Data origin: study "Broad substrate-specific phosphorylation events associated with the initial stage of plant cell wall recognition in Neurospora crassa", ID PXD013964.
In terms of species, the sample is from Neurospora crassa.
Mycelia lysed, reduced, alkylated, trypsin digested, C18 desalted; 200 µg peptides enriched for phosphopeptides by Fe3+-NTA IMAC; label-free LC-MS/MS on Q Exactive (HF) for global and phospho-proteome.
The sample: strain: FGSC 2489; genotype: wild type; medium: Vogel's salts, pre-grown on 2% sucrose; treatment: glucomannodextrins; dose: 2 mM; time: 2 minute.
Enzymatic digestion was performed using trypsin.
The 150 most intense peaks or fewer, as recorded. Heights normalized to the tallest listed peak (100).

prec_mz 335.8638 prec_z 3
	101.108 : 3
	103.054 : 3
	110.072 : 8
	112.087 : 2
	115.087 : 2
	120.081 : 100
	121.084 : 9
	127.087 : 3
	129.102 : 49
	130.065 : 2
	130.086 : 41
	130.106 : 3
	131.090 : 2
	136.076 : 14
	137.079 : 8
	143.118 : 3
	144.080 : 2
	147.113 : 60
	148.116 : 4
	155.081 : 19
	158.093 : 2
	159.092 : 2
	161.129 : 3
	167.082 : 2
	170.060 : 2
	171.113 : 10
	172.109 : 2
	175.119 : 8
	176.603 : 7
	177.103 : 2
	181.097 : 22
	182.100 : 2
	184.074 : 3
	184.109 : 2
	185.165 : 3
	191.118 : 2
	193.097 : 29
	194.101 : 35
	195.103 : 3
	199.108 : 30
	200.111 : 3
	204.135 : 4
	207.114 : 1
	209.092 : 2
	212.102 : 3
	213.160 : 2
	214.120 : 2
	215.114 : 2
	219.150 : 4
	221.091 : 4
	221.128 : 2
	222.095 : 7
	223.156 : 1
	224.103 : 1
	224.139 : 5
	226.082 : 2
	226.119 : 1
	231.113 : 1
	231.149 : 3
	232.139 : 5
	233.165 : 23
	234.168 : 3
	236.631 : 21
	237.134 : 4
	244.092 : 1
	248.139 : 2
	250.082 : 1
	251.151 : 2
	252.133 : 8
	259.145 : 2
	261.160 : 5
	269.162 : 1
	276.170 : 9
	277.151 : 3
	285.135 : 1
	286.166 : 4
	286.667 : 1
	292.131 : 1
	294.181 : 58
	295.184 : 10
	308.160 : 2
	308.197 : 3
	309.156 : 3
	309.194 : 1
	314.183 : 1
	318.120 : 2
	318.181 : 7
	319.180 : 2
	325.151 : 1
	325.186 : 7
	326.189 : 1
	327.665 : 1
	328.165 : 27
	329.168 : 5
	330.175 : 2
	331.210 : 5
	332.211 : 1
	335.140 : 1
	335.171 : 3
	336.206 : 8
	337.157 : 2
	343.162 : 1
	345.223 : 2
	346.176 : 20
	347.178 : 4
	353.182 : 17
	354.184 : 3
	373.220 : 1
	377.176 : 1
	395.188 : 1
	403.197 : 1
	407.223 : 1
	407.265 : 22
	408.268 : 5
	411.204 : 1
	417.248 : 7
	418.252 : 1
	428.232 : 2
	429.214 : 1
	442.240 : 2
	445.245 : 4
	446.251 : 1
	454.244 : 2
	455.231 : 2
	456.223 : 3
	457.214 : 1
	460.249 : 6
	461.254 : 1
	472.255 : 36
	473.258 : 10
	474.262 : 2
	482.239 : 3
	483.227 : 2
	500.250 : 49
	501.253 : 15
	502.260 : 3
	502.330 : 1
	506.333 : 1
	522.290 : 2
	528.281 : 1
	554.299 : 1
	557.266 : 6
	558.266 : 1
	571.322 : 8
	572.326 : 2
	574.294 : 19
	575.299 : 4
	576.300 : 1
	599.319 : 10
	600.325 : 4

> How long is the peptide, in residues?
Length: 8 residues.

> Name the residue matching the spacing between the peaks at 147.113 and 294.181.
With a residue mass of 147.068, phenylalanine (F) matches the gap of 147.068.

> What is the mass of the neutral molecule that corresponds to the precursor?
Computed: 1004.570 Da. Method: (m/z − 1.00728) × 3.

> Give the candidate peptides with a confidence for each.
RDDLVLFK (probable)

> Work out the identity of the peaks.
101.11 imm(K)
112.09 imm(R-NH3)
120.08 imm(F)
121.08 imm(F)+i
129.10 y1-H2O
130.09 y1-NH3
130.11 y1-H2O+i
131.09 y1-NH3+i
147.11 y1
148.12 y1+i
204.14 y3(2+)
276.17 y2-H2O
277.15 y2-NH3
294.18 y2
295.18 y2+i
407.27 y3
408.27 y3+i
472.26 a4
473.26 a4+i
474.26 a4+2i
482.24 b4-H2O
483.23 b4-NH3
500.25 b4
501.25 b4+i
502.26 b4+2i
506.33 y4
571.32 a5
572.33 a5+i
599.32 b5
600.33 b5+i